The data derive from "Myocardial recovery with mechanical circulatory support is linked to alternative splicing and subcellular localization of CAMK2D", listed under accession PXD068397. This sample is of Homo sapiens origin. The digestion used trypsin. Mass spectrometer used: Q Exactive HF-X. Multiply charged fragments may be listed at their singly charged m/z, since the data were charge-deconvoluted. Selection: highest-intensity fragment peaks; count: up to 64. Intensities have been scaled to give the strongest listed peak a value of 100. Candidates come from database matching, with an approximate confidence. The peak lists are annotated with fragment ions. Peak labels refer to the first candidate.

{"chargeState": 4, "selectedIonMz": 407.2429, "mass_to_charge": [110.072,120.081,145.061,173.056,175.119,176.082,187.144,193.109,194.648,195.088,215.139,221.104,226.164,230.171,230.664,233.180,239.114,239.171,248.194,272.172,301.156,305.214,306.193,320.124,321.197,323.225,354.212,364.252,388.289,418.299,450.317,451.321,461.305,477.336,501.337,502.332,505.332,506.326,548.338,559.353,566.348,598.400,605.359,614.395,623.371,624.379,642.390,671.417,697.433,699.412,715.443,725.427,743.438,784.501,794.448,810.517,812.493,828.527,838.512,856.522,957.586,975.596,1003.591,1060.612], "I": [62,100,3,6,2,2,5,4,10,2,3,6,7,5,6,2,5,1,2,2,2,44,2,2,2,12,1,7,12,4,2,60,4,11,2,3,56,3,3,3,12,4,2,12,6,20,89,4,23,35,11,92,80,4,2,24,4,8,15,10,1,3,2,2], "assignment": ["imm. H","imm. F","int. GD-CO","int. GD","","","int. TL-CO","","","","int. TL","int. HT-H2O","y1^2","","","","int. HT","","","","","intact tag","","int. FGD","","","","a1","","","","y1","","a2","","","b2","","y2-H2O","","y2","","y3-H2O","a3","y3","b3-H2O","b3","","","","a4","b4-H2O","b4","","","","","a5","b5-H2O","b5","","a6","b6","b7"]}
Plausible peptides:
1. [TMTpro]-SLHTLFGDK[TMTpro], 0.98
Calculated mass: 1624.9434 Da; Precursor error: -0.5 ppm; Explained intensity: 80%; Species: Homo sapiens; Neutral mass: 1624.942 Da; Order not shown by the fragments: S1-L2